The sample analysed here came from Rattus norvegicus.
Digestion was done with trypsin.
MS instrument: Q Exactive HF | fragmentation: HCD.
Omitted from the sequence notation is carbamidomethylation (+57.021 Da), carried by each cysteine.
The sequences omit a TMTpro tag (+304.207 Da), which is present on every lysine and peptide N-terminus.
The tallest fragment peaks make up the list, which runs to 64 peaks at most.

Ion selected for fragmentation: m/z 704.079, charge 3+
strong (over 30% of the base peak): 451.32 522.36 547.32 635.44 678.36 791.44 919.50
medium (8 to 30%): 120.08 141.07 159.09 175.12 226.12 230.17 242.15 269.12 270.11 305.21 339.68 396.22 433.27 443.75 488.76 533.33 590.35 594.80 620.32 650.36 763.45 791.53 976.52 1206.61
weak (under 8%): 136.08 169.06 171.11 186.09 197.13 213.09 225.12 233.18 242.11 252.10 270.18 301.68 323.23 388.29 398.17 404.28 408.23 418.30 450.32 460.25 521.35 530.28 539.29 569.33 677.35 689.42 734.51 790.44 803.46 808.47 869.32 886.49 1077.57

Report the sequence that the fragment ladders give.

Precursor m/z 704.079, charge 3+, neutral mass 2109.215 Da.

We read the y series from the C-terminus, starting from water plus a proton (19.018):
y1 451.32: +432.30 = K(+304.21)
y2 522.36: +71.04 = A
y3 635.44: +113.08 = L/I
y4 734.51: +99.07 = V
y5 791.53: +57.02 = G
What remains between the final y ion and the whole peptide (MH+)? 1318.69 = a stretch of undetermined residues

Here is the b series, read from the N-terminus and starting from a proton (1.007):
b1 433.27: +432.26 = Q with the terminal +304.21
b2 547.32: +114.05 = N
b3 678.36: +131.04 = M
b4 791.44: +113.08 = L/I
b5 919.50: +128.06 = Q
b6 976.52: +57.02 = G
b7 1077.57: +101.05 = T
b8 1206.61: +129.04 = E

From b 1206.61, y 791.53 and the neutral mass: 113.09 = L/I

Calculated mass 2109.211 Da; matched peptide QNMLQGTEIGVLAK. The masses do not tell L from I, so that choice is not read from the ladders.

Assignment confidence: 0.99
Fragment ions: y1 at 451.32, y2 at 522.36, y3 at 635.44, y4 at 734.51, y5 at 791.53, b1 at 433.27, b2 at 547.32, b3 at 678.36, b4 at 791.44, b5 at 919.50, b6 at 976.52, b7 at 1077.57, b8 at 1206.61, a3 at 650.36, a4 at 763.45, int(IG) at 171.11, int(QG) at 186.09, int(LQ) at 242.15, int(IGV) at 270.18, whole tag at 305.21